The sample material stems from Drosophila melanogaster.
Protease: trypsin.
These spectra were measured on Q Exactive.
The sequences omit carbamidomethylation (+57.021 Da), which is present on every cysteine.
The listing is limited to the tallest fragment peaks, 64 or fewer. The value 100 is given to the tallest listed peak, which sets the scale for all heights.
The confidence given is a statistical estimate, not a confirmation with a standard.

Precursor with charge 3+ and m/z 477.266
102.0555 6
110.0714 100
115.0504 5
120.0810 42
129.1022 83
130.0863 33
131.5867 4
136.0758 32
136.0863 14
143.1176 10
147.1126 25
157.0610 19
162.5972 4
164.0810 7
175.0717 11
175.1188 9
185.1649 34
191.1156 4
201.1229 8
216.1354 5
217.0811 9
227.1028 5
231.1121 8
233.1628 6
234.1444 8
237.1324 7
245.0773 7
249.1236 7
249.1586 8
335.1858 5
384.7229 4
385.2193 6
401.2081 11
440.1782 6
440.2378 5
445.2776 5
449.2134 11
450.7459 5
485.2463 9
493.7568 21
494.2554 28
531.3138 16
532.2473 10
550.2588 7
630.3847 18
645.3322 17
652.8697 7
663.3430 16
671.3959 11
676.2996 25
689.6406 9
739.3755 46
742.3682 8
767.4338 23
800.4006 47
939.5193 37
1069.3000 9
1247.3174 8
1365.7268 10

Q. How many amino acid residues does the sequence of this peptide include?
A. Residue count: 13.

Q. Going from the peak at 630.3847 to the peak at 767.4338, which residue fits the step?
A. Observed 137.0491, residue mass 137.0589, matched to histidine (H).

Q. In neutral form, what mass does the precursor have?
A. Mass (neutral) 1428.776 Da, computed as (m/z − 1.00728) × 3.

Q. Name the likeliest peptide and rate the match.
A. [Delta:H(2)C(2)]-HGIDTIHVSPLSK
Reliability: very likely

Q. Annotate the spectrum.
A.
| m/z | ion |
|---|---|
| 147.1126 | y1 +K |
| 234.1444 | y2 +S |
| 531.3138 | y5 +SPL |
| 630.3847 | y6 +V |
| 767.4338 | y7 +H |
| 164.0810 | b1 +[Delta:H(2)C(2)]-H |
| 449.2134 | b4 +GID |
| 550.2588 | b5 +T |
| 663.3430 | b6 +I |
| 800.4006 | b7 +H |
| 493.7568 | b9^2 +VS |
| 129.1022 | y1-18 |
| 130.0863 | y1-17 |
| 216.1354 | y2-18 |
| 532.2473 | b5-18 |
| 645.3322 | b6-18 |
| 136.0863 | a1 |
| 110.0714 | immonium H |

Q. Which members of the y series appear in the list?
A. y1, y2, y5, y6 and y7.